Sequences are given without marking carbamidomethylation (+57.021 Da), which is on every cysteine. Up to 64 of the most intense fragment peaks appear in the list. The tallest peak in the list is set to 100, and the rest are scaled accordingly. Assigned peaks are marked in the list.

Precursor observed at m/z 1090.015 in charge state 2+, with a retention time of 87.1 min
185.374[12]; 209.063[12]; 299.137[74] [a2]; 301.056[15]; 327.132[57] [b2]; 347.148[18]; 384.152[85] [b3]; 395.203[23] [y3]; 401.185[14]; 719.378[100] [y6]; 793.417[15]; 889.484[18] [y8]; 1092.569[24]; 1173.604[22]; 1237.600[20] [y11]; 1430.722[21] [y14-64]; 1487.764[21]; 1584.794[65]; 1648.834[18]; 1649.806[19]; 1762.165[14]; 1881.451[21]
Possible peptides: {"YYGFPGGSINSM(ox)GLPNLGYR": "very likely"}
Modified residues: oxidation on M12 | Formula: C99H143N25O29S | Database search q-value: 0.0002 | Source protein: Dihydroorotate dehydrogenase (pyrD, A0A0K2G972) | Location: 60-79 | Species: Nitrospira moscoviensis | Order taken from the database: F4-I9, N10-M12, G13-L14, P15-L17, G18-R20

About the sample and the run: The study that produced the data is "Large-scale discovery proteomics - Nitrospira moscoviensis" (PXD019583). The sample material stems from Nitrospira moscoviensis. Experimental condition: run type: fraction series; strain: M-1; genome: NZ_CP011801.1; material: cells; medium: NOB mineral salts medium with nitrite; setting: membrane bioreactor, steady state; extract: soluble protein fraction, high pH reversed-phase fractionated; fraction: high pH fraction 7. Protein cleavage by trypsin. Measured on Q Exactive.